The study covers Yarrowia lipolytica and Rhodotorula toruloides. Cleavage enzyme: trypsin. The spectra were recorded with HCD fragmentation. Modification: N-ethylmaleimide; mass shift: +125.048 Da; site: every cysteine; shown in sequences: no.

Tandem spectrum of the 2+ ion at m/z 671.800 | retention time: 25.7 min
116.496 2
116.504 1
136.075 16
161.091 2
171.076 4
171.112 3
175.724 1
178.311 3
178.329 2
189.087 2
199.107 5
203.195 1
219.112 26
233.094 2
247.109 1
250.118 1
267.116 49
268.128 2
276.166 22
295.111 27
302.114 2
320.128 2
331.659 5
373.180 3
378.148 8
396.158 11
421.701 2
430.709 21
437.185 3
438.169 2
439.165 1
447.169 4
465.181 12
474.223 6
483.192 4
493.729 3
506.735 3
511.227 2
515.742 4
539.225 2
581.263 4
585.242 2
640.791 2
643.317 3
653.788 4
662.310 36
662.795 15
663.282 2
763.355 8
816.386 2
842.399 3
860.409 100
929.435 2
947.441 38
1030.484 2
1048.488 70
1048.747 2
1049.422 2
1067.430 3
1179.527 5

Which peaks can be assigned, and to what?
Imm-Y 136.075, int. TS-CO 161.091, int. TS-H2O 171.076, int. PT-CO 171.112, int. TS 189.087, int. PT 199.107, int. MT 233.094, a2 267.116, y2 276.166, b2 295.111, int. MTS-H2O 302.114, int. MTS 320.128, y6++ 331.659, y3-H2O 373.180, b3-H2O 378.148, b3 396.158, y8-H2O++ 421.701, y8++ 430.709, b4-H2O 465.181, y9++ 474.223, b4 483.192, y10-H2O++ 515.742, y11-H2O++ 581.263, y6 662.310, precursor-H2O++ 662.795, precursor-NH3++ 663.282, y7 763.355, y8-H2O 842.399, y8 860.409, y9-H2O 929.435, y9 947.441, y10-H2O 1030.484, y10 1048.488, b10-H2O 1049.422, b10 1067.430, y11 1179.527

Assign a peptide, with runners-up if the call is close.
YMTSPTPSSDTR (very strong)

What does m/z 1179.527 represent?
m/z: 1179.527 | Ion: y11 | Description: the last 11 residues (MTSPTPSSDTR), charge 1+